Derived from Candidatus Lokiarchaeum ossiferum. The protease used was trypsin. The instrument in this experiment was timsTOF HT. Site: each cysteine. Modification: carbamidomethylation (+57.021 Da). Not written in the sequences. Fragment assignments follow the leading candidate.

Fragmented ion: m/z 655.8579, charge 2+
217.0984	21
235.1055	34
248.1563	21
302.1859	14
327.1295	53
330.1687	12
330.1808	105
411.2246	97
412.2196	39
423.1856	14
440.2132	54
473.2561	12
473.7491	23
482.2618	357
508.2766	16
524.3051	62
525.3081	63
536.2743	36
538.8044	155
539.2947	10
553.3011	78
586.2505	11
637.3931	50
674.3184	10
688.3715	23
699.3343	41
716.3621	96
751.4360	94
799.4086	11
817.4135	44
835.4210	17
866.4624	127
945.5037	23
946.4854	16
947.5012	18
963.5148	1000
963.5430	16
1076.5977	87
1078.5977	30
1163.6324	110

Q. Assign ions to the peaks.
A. 411.2246 -> y3, 524.3051 -> y4, 637.3931 -> y5, 751.4360 -> y6, 866.4624 -> y7, 963.5148 -> y8, 482.2618 -> y8^2+, 1076.5977 -> y9, 538.8044 -> y9^2+, 1163.6324 -> y10, 235.1055 -> b2, 674.3184 -> b6, 945.5037 -> y8-18, 946.4854 -> y8-17, 473.2561 -> y8-18^2+, 473.7491 -> y8-17^2+, 217.0984 -> b2-18, 330.1808 -> b3-18, 327.1295 -> int PDN, 440.2132 -> int LPDN, 553.3011 -> int PDNLL, 716.3621 -> int PDNLLY

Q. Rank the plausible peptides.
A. FSLPDNLLYTK, secure, 99%

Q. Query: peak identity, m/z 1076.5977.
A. That's y9 at m/z 1076.5977, in other words the last 9 residues (LPDNLLYTK), charge 1+.

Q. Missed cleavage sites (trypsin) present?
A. Missed sites: 0.